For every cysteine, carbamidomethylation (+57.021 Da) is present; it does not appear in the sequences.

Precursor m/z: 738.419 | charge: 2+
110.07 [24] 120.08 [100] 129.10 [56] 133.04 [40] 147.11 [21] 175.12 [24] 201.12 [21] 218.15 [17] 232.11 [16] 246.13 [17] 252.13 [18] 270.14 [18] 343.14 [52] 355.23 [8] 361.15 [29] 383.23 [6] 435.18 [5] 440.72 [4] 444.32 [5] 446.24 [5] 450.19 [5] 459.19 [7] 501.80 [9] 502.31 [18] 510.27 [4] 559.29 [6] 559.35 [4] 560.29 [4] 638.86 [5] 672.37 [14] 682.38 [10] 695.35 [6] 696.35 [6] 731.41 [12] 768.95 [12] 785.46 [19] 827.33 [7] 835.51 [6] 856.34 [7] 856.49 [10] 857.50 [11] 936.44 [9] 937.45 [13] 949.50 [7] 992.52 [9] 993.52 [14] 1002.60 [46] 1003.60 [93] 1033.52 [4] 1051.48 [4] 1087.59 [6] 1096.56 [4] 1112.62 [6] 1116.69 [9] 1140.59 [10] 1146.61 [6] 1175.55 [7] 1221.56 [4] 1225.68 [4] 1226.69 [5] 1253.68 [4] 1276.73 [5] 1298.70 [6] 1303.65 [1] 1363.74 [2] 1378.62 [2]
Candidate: LSCLPAFKDLIAK (99%)
Mods: only the fixed ones
Elemental formula: C68H114N16O18S
Share of listed intensity explained: 44%
Backbone bonds with an ion: 7 of 12
Protein match: Cytoplasmic dynein 1 heavy chain 1 (DYNC1H1, Q14204)
Residues: 3938-3950
Ion assignments: 120.08: Imm-F, 129.10: y1-H2O+, 343.14: b3-H2O+, 1002.60: y9+, 133.04: Imm-C(cam), 361.15: b3+, 147.11: y1+, 201.12: b2+, 218.15: y2+, 672.37: internal PAFKDL, 501.80: y9++, 559.29: internal PAFKD, 444.32: y4+, 559.35: y5+

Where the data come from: Taxon: Homo sapiens. TurboID streptavidin pull-down gel bands; reduction, alkylation, in-gel trypsin digestion. Protein digestion was performed with trypsin. For these spectra the fragmentation method was HCD.